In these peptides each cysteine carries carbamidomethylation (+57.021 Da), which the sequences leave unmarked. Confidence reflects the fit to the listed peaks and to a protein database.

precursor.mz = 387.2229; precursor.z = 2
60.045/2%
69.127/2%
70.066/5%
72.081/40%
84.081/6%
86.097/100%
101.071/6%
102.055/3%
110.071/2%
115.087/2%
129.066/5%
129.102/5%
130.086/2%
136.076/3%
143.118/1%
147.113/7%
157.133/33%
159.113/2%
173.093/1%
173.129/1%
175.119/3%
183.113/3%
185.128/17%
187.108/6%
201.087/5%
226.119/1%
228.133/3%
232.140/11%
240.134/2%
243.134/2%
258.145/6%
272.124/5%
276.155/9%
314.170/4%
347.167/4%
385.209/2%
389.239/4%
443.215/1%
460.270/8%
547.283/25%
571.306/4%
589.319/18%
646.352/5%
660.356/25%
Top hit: LAEALEK [probable]
Mods: none
Molecular formula: C34H60N8O12
Error: -2.4 ppm
Bond coverage: 6 of 6
Measured neutral mass: 772.431 Da
Stretches of unproven order: none
Interpreted peaks: 84.081 = imm. K-NH3, 86.097 = imm. L/I, 102.055 = imm. E, 129.102 = y1-H2O, 130.086 = y1-NH3, 147.113 = y1, 157.133 = a2, 173.093 = internal AE-CO, 185.128 = b2, 201.087 = internal AE, 243.134 = internal LE, 258.145 = y2-H2O, 272.124 = internal AEA, 276.155 = y2, 314.170 = b3, 385.209 = b4, 389.239 = y3, 443.215 = internal EALE, 571.306 = y5-H2O, 589.319 = y5, 660.356 = y6
Probable second peptide in the scan: GAVSLDGR, 2+, precursor 387.71. Ions: 129.066 = b2, 175.119 = y1, 228.133 = b3, 232.140 = y2, 347.167 = y3, 547.283 = y5, 646.352 = y6

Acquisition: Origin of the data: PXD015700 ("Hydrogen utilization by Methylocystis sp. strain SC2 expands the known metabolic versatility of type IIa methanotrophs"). The sample was taken from Methylocystis hydrogenophila. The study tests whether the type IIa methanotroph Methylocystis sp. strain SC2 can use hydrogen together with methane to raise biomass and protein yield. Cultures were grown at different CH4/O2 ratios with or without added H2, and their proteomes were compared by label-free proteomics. Experimental condition: strain: SC2; material: cells. The digestion used trypsin. Run on Q Exactive.